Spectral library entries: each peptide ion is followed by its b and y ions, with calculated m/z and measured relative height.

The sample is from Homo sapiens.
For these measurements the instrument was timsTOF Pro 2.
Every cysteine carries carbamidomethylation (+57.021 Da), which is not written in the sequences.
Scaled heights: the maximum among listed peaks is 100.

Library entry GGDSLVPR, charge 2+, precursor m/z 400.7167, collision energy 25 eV
230.077	22	b3
272.172	72	y2
317.109	13	b4
371.240	78	y3
430.193	16	b5
484.324	100	y4
571.356	83	y5
686.383	27	y6

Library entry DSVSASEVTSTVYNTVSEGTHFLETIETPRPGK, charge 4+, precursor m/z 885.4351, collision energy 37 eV
547.236	63	b6
775.347	100	b8
784.431	28	y7
841.947	83	y15++
876.395	70	b9
897.515	63	y8
949.984	83	y17++
999.518	94	y18++
1050.042	73	y19++
1107.063	68	y20++
1188.595	56	y21++
1238.129	72	y22++

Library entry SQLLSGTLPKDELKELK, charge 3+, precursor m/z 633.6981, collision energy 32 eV
216.098	37	b2
260.197	43	y2
329.182	69	b3
389.239	31	y3
517.334	31	y4
529.298	34	b5
550.322	61	y9++
606.864	40	y10++
630.419	42	y5
657.387	45	y11++
685.898	37	y12++
687.367	65	b7
729.414	49	y13++
759.461	13	y6
785.956	100	y14++
800.451	33	b8
842.498	85	y15++
874.488	7	y7
1002.583	31	y8
1099.636	26	y9
1212.720	27	y10
1370.789	11	y12
1457.821	28	y13

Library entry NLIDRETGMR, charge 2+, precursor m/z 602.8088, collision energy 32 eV
228.134	56	b2
341.218	100	b3
363.181	60	y3
456.245	20	b4
464.229	66	y4
593.271	75	y5
612.346	73	b5
741.389	24	b6
749.372	19	y6
842.437	46	b7
864.399	51	y7
899.458	72	b8
977.483	68	y8
1030.499	43	b9

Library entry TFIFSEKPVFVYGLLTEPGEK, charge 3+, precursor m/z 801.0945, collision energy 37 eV
430.230	57	y4
660.320	59	y6
773.404	91	y7
853.445	100	b7
886.488	64	y8
943.509	62	y9
947.004	54	y17++
1049.567	28	b9
1106.573	61	y10
1295.703	25	b11

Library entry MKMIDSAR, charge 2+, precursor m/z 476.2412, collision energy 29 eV
260.143	26	b2
333.188	16	y3
391.183	10	b3
448.215	20	y4
561.299	60	y5
692.340	100	y6
820.435	18	y7

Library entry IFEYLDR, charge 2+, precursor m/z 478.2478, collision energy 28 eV
390.202	41	b3
403.230	28	y3
566.293	76	y4
695.336	100	y5
842.404	45	y6

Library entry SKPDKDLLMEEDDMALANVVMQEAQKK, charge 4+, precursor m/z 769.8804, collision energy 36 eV
216.134	11	b2
474.303	73	y4
603.346	54	y5
679.877	75	y12++
731.405	64	y6
838.429	87	y15++
862.445	53	y7
961.514	54	y8
1024.985	100	y18++
1060.582	13	y9
1090.505	73	y19++